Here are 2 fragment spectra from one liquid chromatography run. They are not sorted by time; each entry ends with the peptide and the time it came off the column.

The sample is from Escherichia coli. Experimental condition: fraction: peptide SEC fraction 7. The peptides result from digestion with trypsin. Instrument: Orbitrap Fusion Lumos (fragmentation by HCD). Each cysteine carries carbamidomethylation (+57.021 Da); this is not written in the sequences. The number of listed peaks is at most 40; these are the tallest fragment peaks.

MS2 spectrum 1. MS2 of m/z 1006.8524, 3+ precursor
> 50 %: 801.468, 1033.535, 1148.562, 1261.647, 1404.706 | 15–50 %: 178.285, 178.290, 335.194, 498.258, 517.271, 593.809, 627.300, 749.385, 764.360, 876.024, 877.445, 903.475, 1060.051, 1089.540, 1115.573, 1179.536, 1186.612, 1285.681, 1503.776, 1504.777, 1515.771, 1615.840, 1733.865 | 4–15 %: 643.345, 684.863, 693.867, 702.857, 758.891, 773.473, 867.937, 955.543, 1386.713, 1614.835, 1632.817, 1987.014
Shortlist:
* RILLSSMPGCAVTEVE(+14.02)IDGVLHEYSTK, good
Peak labels: 335.19 (y3) | 498.26 (y4) | 517.27 (y9++) | 593.81 (b11++) | 627.30 (y5) | 643.35 (b12++) | 684.86 (b13-H2O++) | 693.87 (b13++) | 702.86 (y12++) | 749.39 (b14-H2O++) | 764.36 (y6) | 773.47 (a7) | 801.47 (b7) | 877.45 (y7) | 955.54 (b9) | 1033.54 (y9) | 1115.57 (b10) | 1148.56 (y10) | 1186.61 (b11) | 1261.65 (y11) | 1285.68 (b12) | 1404.71 (y12) | 1503.78 (y13) | 1504.78 (y13 isotope) | 1515.77 (b14) | 1614.84 (b15) | 1615.84 (b15 isotope) | 1632.82 (y14) | 1733.87 (y15)
Elution time: 72.5 minutes

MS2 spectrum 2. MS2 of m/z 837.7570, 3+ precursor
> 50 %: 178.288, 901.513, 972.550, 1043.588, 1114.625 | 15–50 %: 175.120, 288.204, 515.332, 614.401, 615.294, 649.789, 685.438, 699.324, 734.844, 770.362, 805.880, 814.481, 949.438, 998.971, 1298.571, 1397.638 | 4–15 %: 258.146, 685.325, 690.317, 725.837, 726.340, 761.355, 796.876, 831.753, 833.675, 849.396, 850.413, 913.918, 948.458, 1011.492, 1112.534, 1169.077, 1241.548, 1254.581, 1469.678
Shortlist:
* GVTPVHFDSAN(+0.98)DGVAAASEAVNLLR, good
Peak labels: 175.12 (y1) | 258.15 (b3) | 288.20 (y2) | 515.33 (y4) | 614.40 (y5) | 649.79 (b13++) | 685.44 (y6) | 690.32 (b14-H2O++) | 699.32 (b14++) | 725.84 (b15-H2O++) | 726.34 (b15-H2O++ isotope) | 734.84 (b15++) | 761.36 (b16-H2O++) | 770.36 (b16++) | 796.88 (b17-H2O++) | 805.88 (b17++) | 814.48 (y7) | 831.75 (prec-H2O+++) | 849.40 (b18++) | 901.51 (y8) | 913.92 (b19++) | 949.44 (b20++) | 972.55 (y9) | 998.97 (b21++) | 1011.49 (b10) | 1043.59 (y10) | 1112.53 (b23++) | 1114.63 (y11) | 1169.08 (b24++) | 1241.55 (b12) | 1298.57 (b13) | 1397.64 (b14)
Elution time: 70.6 minutes